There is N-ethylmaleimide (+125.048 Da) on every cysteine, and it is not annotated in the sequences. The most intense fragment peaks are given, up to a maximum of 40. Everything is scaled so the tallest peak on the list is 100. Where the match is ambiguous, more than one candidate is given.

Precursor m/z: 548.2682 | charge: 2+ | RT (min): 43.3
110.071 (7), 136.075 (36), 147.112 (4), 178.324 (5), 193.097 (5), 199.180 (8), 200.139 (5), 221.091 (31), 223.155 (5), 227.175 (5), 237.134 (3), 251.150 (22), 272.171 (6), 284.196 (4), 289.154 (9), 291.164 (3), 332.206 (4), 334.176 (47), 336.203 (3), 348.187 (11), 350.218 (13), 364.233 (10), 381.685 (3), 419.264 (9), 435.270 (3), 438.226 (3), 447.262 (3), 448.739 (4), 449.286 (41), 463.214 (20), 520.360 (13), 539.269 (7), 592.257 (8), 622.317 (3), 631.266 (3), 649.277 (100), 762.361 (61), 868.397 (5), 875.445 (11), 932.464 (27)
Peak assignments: y1 = 147.112, y3 = 291.164, y4 = 348.187, y5 = 463.214, y6 = 592.257, y7 = 649.277, y8 = 762.361, y8^2 = 381.685, y9 = 875.445, y9^2 = 438.226, y10 = 932.464, b2 = 221.091, b3 = 334.176, b4 = 447.262, y7-H2O = 631.266, a2 = 193.097, a4 = 419.264, precursor-H2O^2 = 539.269, internal LL-CO = 199.180, internal LL = 227.175, internal GLL = 284.196, imm. Y = 136.075
First choice: YGLLGEN(deam)GSGK
Reliability: 0.99
Runners-up: nothing close
Modified residues: deamidation on N7
Theoretical neutral mass: 1094.5244 Da
Precursor mass error: -2.3 ppm
Intensity explained: 72%
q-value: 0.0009

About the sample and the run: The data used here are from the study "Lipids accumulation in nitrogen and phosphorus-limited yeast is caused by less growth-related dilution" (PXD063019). Organisms in this study: Yarrowia lipolytica and Rhodotorula toruloides. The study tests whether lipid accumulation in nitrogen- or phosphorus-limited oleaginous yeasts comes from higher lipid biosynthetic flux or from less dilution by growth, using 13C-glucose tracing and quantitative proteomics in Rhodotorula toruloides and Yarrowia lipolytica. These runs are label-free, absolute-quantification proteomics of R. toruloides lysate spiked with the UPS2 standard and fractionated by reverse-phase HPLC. Experimental condition: strain: IFO0880; material: cells; method: label-free data-dependent acquisition, Orbitrap Fusion Lumos. The digest was prepared with trypsin. Acquired with HCD fragmentation.